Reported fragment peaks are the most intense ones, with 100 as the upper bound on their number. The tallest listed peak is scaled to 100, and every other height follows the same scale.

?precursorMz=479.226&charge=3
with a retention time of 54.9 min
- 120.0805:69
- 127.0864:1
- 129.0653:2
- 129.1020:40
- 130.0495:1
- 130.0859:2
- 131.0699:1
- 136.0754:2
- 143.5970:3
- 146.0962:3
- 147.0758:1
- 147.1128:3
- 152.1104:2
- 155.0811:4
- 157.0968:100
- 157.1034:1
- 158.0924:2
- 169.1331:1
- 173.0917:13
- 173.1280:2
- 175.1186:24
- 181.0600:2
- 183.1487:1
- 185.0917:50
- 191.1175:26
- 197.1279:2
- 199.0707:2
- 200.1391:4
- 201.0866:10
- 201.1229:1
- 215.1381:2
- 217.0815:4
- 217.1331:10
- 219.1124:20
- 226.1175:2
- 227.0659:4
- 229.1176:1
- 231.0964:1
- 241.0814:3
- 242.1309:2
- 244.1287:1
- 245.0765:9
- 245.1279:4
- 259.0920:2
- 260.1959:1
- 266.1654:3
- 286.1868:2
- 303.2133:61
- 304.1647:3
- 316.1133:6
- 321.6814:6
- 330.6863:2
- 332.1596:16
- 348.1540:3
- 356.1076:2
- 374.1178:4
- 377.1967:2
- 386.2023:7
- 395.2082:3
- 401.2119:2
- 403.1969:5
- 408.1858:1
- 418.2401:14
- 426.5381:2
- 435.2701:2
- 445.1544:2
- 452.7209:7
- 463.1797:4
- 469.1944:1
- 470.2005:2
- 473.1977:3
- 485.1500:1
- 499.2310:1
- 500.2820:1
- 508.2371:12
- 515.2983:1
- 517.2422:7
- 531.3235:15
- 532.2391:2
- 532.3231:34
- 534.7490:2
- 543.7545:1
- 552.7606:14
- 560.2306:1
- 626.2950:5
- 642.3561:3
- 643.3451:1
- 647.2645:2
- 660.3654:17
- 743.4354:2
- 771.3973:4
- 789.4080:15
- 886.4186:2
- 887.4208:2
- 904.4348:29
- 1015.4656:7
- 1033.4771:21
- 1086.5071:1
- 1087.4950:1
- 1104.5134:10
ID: (+26)-SAFAEDEELDKR - 0.90
Bonds covered: 10 of 11
Fragment annotation:
mz,ion
120.0805,imm F
143.5970,y(2)-NH3^2+
152.1104,y(2)^2+
157.0968,a(2)
158.0924,y(1)-NH3
173.0917,int. AE-CO
175.1186,y(1)
185.0917,b(2)
191.1175,int. AF-CO
201.0866,int. AE
201.1229,int. LD-CO
217.0815,int. ED-CO
219.1124,int. AF
227.0659,int. ED-H2O
229.1176,int. LD
231.0964,int. EE-CO
241.0814,int. EE-H2O
244.1287,int. DK
245.0765,int. ED
259.0920,int. EE
266.1654,y(4)^2+
286.1868,y(2)-NH3
303.2133,y(2)
304.1647,a(3)
316.1133,int. AED
321.6814,y(5)-H2O^2+
330.6863,y(5)^2+
332.1596,b(3)
348.1540,int. FAE
356.1076,int. EDE-H2O
374.1178,int. EDE
386.2023,y(6)-H2O^2+
395.2082,y(6)^2+
401.2119,y(3)-NH3
403.1969,b(4)
418.2401,y(3)
445.1544,int. AEDE
452.7209,y(7)^2+
463.1797,int. FAED
508.2371,y(8)-H2O^2+
517.2422,y(8)^2+
531.3235,y(4)
532.2391,b(5)
543.7545,y(9)-H2O^2+
552.7606,y(9)^2+
626.2950,y(10)^2+
642.3561,y(5)-H2O
643.3451,y(5)-NH3
647.2645,b(6)
660.3654,y(5)
771.3973,y(6)-H2O
789.4080,y(6)
886.4186,y(7)-H2O
904.4348,y(7)
1015.4656,y(8)-H2O
1033.4771,y(8)
1086.5071,y(9)-H2O
1087.4950,y(9)-NH3
1104.5134,y(9)

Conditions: Sample source (organism): Marchantia polymorpha. Protein digestion was performed with trypsin. The peptide ions were fragmented by HCD; the mass spectrometer was Orbitrap Exploris 480.